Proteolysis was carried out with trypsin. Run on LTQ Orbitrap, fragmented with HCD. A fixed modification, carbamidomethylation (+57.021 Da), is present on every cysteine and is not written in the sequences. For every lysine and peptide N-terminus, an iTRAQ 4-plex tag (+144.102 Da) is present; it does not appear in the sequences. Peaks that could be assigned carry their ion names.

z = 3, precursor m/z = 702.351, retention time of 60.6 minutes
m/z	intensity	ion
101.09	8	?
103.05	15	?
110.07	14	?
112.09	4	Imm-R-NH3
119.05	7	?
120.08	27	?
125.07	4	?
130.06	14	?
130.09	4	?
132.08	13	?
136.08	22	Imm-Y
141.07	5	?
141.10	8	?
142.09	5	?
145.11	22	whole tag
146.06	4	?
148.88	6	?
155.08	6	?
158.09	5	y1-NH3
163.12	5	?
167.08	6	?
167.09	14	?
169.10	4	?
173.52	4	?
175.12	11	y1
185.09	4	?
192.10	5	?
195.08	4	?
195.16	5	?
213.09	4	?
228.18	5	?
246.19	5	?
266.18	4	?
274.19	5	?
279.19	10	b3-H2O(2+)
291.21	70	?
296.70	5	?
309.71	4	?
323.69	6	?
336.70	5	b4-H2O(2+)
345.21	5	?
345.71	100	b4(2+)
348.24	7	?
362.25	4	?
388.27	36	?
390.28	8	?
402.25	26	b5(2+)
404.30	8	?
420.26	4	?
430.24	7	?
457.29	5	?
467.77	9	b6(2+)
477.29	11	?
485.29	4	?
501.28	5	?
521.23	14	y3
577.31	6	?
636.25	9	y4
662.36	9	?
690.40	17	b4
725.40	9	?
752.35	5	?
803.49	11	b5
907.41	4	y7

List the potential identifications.
KGTDIMYTGTLDCWR
Confidence: 99%

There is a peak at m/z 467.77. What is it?
That peak, m/z 467.77, is b6(2+): the first 6 residues (KGTDIM), charge 2+.

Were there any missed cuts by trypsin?
1 missed: after K1.

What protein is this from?
ADP/ATP translocase 2 (SLC25A5, P05141), residues 245 to 259.